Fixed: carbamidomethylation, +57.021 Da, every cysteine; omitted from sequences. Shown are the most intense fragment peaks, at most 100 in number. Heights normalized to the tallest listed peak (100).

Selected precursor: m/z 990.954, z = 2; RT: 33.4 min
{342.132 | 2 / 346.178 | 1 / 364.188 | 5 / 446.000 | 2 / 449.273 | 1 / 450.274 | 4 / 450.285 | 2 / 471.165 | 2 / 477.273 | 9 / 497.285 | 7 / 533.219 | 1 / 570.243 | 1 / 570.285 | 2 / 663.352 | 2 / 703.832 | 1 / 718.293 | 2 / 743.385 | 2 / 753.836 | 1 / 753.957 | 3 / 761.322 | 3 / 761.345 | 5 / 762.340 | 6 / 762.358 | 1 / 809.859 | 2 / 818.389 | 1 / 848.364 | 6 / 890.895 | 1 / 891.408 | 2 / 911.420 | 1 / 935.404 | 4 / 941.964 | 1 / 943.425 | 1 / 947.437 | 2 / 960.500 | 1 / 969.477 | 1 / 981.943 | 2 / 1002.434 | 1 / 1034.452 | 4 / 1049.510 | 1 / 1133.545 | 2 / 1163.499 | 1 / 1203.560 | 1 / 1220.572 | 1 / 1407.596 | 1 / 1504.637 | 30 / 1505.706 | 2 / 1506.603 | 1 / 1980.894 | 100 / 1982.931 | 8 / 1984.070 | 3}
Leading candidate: ISYIPDEEVSSPS[Phospho]PPQR
Reliability: 99%
Modifications: phosphorylation on S13 | Elemental formula: C83H130N21O33P | Cleavages seen: 10 of 16 | Neutral mass: 1979.893 Da
Peak annotations: 497.285 y4, 761.345 y6, 848.364 y7, 935.404 y8, 1034.452 y9, 1163.499 y10, 1407.596 y12, 1504.637 y13, 890.895 y15^2, 364.188 b3, 477.273 b4, 818.389 b7, 947.437 b8, 1133.545 b10, 1220.572 b11, 663.352 y6-H3PO4, 703.832 y13-H3PO4^2, 346.178 b3-H2O, 941.964 prec-H3PO4^2, 981.943 prec-H2O^2, 1980.894 prec, 342.132 int. PDE, 570.243 int. PDEEV

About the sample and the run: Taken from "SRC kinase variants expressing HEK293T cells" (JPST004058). This one is from Homo sapiens. Conditions of this sample: strain: HEK293T; material: cell lysate; extract: TiO2 phosphopeptide enrichment. Protein digestion was performed with trypsin.